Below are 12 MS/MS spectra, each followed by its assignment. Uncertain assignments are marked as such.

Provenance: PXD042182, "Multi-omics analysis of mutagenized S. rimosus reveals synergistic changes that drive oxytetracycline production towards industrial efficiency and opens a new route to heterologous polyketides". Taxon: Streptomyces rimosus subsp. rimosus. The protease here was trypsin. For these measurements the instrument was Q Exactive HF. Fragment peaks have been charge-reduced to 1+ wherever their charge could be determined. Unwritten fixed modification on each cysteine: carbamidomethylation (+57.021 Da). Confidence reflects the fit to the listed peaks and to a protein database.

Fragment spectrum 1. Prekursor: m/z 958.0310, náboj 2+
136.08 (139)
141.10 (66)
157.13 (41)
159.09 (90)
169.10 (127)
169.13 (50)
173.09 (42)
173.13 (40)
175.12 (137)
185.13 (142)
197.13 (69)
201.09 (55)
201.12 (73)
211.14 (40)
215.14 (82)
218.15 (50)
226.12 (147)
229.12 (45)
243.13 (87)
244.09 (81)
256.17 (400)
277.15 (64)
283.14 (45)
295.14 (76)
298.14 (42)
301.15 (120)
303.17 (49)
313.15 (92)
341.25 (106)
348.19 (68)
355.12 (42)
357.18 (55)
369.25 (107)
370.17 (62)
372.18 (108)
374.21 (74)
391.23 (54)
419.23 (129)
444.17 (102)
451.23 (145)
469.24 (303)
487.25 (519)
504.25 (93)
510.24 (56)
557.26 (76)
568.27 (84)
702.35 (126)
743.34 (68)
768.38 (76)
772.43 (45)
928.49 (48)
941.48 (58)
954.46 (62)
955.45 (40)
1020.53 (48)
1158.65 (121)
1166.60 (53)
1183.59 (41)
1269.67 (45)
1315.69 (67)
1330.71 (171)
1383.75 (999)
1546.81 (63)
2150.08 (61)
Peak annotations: y14 at 1383.75, b3 at 256.17, b2 at 185.13, imm(Y) at 136.08, internal AALY at 419.23, y12 at 1158.65, b4 at 369.25, a4 at 341.25, internal PQGGEV at 568.27, internal GGE at 244.09, internal LYP at 374.21, y2-17 at 201.12, internal ALY at 348.19, y15 at 1546.81, y2 at 218.15, internal PQG at 283.14, y13-17 at 1269.67, b12-17 at 1183.59, a2 at 157.13
Rank 1: LAALYPQGGEVTVADLVAK
ID confidence: fairly confident, 90%
Competing matches: -
Mods: none; Explained intensity: 41%; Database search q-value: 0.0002; Order taken from the database: L1-A2, P6-Q7, G8-V17, A18-K19

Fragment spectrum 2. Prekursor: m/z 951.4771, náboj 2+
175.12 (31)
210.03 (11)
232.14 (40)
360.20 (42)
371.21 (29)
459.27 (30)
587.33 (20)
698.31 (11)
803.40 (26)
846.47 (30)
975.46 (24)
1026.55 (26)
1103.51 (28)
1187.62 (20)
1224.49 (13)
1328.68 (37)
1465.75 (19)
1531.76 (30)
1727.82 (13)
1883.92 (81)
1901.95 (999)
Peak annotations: prec at 1901.95, y1 at 175.12, y16 at 1531.76, b3 at 371.21, b12 at 1187.62, b18 at 1727.82, y7-17 at 698.31
Rank 1: RVDSFAAQAAAVPGGEAER
ID confidence: tentative, 60%
Competing matches: -

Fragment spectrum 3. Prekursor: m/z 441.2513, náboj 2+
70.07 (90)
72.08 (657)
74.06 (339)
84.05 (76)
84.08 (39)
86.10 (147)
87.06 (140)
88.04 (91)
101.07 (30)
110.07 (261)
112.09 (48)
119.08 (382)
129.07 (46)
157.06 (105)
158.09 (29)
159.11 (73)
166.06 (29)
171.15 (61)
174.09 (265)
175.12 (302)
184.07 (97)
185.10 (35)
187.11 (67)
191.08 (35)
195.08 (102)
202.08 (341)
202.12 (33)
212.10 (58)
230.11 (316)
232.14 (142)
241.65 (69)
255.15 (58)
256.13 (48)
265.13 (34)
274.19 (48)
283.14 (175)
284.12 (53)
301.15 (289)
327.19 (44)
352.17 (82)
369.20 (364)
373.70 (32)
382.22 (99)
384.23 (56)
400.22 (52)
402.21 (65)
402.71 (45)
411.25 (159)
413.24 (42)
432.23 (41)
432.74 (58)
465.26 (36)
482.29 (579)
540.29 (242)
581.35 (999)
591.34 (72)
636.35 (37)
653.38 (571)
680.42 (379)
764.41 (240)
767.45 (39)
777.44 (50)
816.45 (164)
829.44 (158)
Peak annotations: y5 at 581.35, imm(V) at 72.08, y4 at 482.29, y6 at 680.42, y3 at 369.20, b2 at 202.08, y1 at 175.12, b3 at 301.15, a2 at 174.09, imm(H) at 110.07, b3-18 at 283.14, imm(L/I) at 86.10, y2 at 232.14, a1 at 87.06, b2-18 at 184.07, y3-17 at 352.17, internal SV-28 at 159.11, y4^2 at 241.65, internal SV at 187.11, prec-17^2 at 432.74, y7^2 at 384.23, b3-17 at 284.12, b4 at 400.22, imm(R-17) at 112.09, y7 at 767.45, y4-17 at 465.26, y1-17 at 158.09
Rank 1: NSVVIHGR
ID confidence: confident, 99%
Competing matches: -
Mods: none; Explained intensity: 58%; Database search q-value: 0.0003; Order taken from the database: none

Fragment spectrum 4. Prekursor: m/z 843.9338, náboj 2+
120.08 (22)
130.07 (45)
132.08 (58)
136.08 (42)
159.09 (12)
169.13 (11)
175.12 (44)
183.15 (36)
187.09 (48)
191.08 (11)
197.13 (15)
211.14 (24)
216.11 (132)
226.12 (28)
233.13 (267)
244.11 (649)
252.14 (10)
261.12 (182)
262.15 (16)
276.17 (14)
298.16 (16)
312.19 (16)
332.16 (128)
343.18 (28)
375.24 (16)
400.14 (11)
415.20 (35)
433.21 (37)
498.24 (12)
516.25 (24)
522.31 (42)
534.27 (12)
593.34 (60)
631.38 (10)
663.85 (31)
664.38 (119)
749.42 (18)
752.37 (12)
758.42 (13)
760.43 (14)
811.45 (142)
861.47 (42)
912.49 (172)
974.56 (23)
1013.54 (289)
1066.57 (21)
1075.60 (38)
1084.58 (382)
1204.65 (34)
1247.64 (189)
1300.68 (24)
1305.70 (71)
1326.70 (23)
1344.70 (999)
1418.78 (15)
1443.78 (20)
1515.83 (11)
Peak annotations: y12 at 1344.70, b2 at 244.11, y10 at 1084.58, y9 at 1013.54, internal PY-28 at 233.13, y11 at 1247.64, internal PY at 261.12, y8 at 912.49, y7 at 811.45, a2 at 216.11, internal PYA at 332.16, y6 at 664.38, y5 at 593.34, y1 at 175.12, y4 at 522.31, imm(Y) at 136.08, internal PYAT at 433.21, y12-18^2 at 663.85, b3 at 343.18, y12-18 at 1326.70, imm(F) at 120.08, y10-18 at 1066.57, y2 at 262.15, y3 at 375.24, internal VP at 197.13, imm(W) at 159.09, internal VP-28 at 169.13
Rank 1: GWVPYATTFAAFLSR
ID confidence: confident, 99%
Competing matches: -
Mods: none; Explained intensity: 85%; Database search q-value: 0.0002; Order taken from the database: G1-W2

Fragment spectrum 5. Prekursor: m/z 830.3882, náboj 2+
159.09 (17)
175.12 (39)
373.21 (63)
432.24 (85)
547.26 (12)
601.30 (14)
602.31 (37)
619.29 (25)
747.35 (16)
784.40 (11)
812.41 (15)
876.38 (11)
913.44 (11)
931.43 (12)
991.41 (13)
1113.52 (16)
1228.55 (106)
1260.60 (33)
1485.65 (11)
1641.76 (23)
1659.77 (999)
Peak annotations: prec at 1659.77, b11 at 1228.55, y3 at 432.24, y1 at 175.12, y10 at 1260.60, imm(W) at 159.09, b10 at 1113.52, y6 at 747.35, y8 at 991.41, y4 at 547.26, b7 at 784.40, y7 at 876.38, b8 at 913.44
Rank 1: AAQELRDEAEDWAR
ID confidence: confident, 99%
Competing matches: -
Mods: none; Explained intensity: 87%; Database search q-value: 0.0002; Order taken from the database: A1-E4, L5-R6, A9-E10, W12-A13

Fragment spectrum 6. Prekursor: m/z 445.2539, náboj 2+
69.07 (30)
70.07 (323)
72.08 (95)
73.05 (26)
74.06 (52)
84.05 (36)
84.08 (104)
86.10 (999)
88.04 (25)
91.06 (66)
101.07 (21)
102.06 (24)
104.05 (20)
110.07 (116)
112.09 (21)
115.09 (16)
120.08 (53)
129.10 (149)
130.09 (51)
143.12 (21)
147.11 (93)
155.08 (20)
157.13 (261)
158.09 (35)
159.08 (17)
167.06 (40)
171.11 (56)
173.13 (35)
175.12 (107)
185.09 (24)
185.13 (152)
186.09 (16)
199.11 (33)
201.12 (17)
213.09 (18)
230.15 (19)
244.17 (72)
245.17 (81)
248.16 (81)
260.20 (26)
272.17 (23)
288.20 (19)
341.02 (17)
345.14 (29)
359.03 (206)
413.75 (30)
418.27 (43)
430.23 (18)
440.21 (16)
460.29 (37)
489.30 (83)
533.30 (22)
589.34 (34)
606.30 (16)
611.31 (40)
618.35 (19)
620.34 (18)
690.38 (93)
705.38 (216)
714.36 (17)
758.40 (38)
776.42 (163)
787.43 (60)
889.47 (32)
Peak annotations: imm(L/I) at 86.10, a2 at 157.13, y7 at 705.38, y8 at 776.42, b2 at 185.13, y1-18 at 129.10, imm(K-17) at 84.08, y1 at 147.11, y5 at 489.30, y2 at 248.16, a3 at 244.17, internal GL at 171.11, imm(T) at 74.06, y1-17 at 130.09, y4 at 418.27, y8-18 at 758.40, imm(E-18) at 84.05, internal SEAG at 345.14, imm(E) at 102.06, internal GL-28 at 143.12, y6 at 618.35, y2-18 at 230.15, y4-17^2 at 201.12, internal AS at 159.08
Rank 1: IASEAGLTK
ID confidence: confident, 99%
Competing matches: -
Mods: none; Explained intensity: 59%; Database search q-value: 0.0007; Order taken from the database: G6-L7

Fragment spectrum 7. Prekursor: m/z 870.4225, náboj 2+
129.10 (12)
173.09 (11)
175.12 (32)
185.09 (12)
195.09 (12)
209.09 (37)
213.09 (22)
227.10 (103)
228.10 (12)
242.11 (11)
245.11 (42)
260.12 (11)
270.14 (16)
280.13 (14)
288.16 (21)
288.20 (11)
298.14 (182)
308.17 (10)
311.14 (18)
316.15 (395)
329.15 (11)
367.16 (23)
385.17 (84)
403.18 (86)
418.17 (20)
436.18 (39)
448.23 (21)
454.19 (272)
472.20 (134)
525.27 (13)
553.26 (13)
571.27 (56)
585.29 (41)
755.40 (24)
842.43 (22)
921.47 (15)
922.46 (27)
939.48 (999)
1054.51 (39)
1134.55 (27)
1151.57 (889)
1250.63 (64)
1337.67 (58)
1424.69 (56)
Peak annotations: y8 at 939.48, y10 at 1151.57, b3 at 316.15, internal PDPSG at 454.19, b3-18 at 298.14, b5-18 at 472.20, b2-18 at 227.10, b4 at 403.18, b4-18 at 385.17, y11 at 1250.63, y12 at 1337.67, y13 at 1424.69, b6-18 at 571.27, b2 at 245.11, y4 at 585.29, y9 at 1054.51, y1 at 175.12, y8-17 at 922.46, y10-17 at 1134.55, y6 at 755.40, internal PD at 213.09, y7 at 842.43, a3 at 288.16, y3 at 448.23, y8-18 at 921.47, internal PS at 185.09, internal TAS at 260.12, internal TA at 173.09, y2 at 288.20, internal PSG at 242.11, internal GLH at 308.17
Rank 1: (ac)-TTASSVPDPSGLHCLR
ID confidence: confident, 99%
Competing matches: -
Mods: acetylation on the N-terminus; Explained intensity: 94%; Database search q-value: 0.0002; Order taken from the database: T1-T2, G11-L12

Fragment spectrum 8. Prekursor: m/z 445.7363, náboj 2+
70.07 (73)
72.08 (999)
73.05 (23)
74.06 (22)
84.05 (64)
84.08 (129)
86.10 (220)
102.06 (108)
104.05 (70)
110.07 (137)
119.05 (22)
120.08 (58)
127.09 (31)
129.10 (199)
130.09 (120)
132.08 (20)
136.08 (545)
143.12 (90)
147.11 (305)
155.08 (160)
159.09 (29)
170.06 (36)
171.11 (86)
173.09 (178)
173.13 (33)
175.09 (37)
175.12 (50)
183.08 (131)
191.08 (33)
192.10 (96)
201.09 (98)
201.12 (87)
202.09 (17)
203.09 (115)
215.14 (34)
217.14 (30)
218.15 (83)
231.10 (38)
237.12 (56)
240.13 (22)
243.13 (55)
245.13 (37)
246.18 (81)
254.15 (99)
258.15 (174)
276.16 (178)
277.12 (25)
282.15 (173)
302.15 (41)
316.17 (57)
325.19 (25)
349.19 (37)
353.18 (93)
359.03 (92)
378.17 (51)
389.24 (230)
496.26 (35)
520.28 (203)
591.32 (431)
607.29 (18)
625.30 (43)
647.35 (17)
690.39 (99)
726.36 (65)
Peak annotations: imm(V) at 72.08, y5 at 591.32, y1 at 147.11, y3 at 389.24, imm(L/I) at 86.10, y4 at 520.28, y1-18 at 129.10, a2 at 173.09, y2 at 276.16, y2-18 at 258.15, b3-18 at 282.15, b2-18 at 183.08, imm(K-17) at 84.08, y1-17 at 130.09, internal AM at 203.09, a1 at 102.06, y6 at 690.39, b2 at 201.09, b4-18 at 353.18, internal AV-28 at 143.12, internal AV at 171.11, imm(M) at 104.05, b7-18 at 726.36, imm(E-18) at 84.05, internal AML at 316.17, internal LE at 243.13, internal VAM at 302.15, internal AM-28 at 175.09, internal ML at 245.13, internal LE-28 at 215.14, internal ML-28 at 217.14, b2+i at 202.09
Rank 1: EAVAMLEK
ID confidence: confident, 99%
Competing matches: -
Mods: none; Explained intensity: 69%; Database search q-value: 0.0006; Order taken from the database: E1-A2

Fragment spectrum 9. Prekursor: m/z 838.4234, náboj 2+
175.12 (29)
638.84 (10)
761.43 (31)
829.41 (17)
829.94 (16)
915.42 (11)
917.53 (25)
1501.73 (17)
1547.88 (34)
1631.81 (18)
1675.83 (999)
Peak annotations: prec at 1675.83, y7 at 761.43, y1 at 175.12, y8 at 917.53, b14 at 1501.73, prec-18^2 at 829.41, b8 at 915.42, y11^2 at 638.84
Rank 1: AAQEETERPSFIAAR
ID confidence: fairly confident, 90%
Competing matches: -
Mods: none; Explained intensity: 94%; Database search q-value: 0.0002; Order taken from the database: A1-E4, E5-E7, P9-A14

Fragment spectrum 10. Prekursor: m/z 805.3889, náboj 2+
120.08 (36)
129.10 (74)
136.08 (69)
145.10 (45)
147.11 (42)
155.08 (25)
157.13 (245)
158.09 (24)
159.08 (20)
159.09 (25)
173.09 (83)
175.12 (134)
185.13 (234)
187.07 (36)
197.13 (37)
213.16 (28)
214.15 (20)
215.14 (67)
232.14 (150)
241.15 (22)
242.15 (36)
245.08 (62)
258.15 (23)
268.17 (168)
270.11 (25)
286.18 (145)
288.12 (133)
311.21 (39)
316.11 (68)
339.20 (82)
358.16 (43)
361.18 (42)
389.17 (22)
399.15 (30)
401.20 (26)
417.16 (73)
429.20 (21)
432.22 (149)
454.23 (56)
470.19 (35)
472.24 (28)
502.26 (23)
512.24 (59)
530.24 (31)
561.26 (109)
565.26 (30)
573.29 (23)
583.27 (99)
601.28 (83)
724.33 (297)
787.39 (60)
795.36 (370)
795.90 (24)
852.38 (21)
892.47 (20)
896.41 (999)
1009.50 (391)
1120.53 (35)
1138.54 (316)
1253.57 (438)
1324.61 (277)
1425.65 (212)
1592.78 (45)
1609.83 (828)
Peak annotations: y8 at 896.41, y11 at 1253.57, y9 at 1009.50, y7 at 795.36, y10 at 1138.54, y6 at 724.33, y12 at 1324.61, a2 at 157.13, b2 at 185.13, y13 at 1425.65, b3-18 at 268.17, y2 at 232.14, y4 at 432.22, b3 at 286.18, y1 at 175.12, internal TAD at 288.12, y5 at 561.26, b6-18 at 583.27, internal TA at 173.09, b6 at 601.28, b4-18 at 339.20, internal TADE at 417.16, imm(Y) at 136.08, internal ADE at 316.11, internal LT at 215.14, internal DE at 245.08, b5-18 at 454.23, internal TA-28 at 145.10, internal DEI at 358.16, y3 at 361.18, internal LT-18 at 197.13, internal AD at 187.07, y10-18 at 1120.53, b5 at 472.24, internal LTAD at 401.20, internal TAD-18 at 270.11, internal TA-18 at 155.08, y1-17 at 158.09, a6 at 573.29, internal ADEI at 429.20, internal AD-28 at 159.08
Rank 1: ALTADEITAYEAEGR
ID confidence: confident, 99%
Competing matches: -
Mods: none; Explained intensity: 79%; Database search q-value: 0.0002; Order taken from the database: A1-L2

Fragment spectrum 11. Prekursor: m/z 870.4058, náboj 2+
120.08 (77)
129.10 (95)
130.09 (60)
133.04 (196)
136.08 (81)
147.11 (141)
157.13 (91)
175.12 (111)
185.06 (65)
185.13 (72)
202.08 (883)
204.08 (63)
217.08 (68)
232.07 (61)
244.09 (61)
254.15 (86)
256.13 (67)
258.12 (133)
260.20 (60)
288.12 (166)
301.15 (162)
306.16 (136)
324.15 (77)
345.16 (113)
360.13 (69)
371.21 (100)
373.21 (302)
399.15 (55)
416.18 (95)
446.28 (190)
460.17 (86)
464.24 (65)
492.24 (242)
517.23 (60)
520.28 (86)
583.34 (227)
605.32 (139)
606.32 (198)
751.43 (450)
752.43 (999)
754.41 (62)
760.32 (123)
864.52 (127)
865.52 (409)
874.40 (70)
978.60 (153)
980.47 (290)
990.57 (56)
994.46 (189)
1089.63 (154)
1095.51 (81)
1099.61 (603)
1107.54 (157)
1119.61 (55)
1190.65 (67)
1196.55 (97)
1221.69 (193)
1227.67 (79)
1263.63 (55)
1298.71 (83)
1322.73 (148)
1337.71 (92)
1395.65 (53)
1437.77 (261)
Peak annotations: y3 at 373.21, y8 at 980.47, imm(C(cam)) at 133.04, y1 at 147.11, b7 at 760.32, b3 at 345.16, y10 at 1196.55, y1-18 at 129.10, a2 at 157.13, y4 at 520.28, y9 at 1095.51, imm(F) at 120.08, b2 at 185.13, y1-17 at 130.09, y12 at 1395.65
Rank 1: ALCAQTDPESFFPEK
ID confidence: fairly confident, 90%
Competing matches: -
Mods: only the fixed ones; Explained intensity: 19%; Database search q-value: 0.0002; Order taken from the database: A1-L2, A4-Q5, P8-F11, P13-E14

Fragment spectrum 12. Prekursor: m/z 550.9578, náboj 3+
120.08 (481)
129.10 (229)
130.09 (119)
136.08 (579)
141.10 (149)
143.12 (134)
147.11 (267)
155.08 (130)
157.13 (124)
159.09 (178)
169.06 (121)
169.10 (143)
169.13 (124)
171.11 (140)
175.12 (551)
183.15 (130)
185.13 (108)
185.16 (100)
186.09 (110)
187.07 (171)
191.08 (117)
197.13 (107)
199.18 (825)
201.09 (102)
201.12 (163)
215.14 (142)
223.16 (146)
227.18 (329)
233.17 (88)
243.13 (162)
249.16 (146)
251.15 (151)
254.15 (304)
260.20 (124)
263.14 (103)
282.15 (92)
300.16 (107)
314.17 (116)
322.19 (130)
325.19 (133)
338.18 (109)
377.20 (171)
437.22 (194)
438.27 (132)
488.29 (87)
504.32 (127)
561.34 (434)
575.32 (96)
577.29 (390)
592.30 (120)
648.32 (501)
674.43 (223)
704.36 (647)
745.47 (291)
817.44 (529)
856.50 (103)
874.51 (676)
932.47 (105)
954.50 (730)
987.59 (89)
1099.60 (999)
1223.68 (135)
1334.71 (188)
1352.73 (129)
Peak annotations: imm(Y) at 136.08, y6 at 648.32, y5 at 577.29, y1 at 147.11, y1-18 at 129.10, y3 at 377.20, a2 at 249.16, b5 at 592.30, y1-17 at 130.09
Rank 1: IYDTVLANLAAETEK
ID confidence: fairly confident, 90%
Competing matches: -
Mods: none; Explained intensity: 17%; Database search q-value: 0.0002; Order taken from the database: I1-V5, L6-L9, A11-E12, T13-E14